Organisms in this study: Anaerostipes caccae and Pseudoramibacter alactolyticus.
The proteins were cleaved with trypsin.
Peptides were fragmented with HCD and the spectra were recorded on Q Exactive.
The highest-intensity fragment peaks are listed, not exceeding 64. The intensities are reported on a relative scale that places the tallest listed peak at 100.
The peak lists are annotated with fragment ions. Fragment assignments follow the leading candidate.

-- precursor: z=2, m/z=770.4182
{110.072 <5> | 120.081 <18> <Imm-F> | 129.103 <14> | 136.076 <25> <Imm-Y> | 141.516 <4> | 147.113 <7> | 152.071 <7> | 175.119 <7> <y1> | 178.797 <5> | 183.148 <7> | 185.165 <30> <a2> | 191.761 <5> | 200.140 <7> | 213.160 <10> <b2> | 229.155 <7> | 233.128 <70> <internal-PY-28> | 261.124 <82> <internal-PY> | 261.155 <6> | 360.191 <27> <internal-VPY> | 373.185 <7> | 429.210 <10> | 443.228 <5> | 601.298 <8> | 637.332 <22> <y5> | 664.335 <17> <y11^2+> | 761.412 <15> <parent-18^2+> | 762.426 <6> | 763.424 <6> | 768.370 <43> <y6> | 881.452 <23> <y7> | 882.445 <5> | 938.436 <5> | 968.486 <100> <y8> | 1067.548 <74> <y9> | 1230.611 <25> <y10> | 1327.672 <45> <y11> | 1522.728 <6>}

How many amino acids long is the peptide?
13 residues.

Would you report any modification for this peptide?
The answer is no.

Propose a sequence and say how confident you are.
LVPYVSLMSEVFR
Probability correct: 0.99
Alternatives: -

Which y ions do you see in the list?
y1, y5, y6, y7, y8, y9, y10 and y11.

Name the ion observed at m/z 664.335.
The ion observed at m/z 664.335 is y11^2+. It represents the last 11 residues (PYVSLMSEVFR), charge 2+.

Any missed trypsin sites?
None were missed.

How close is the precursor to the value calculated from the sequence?
Calc. m/z 770.4156, error +3.3 ppm.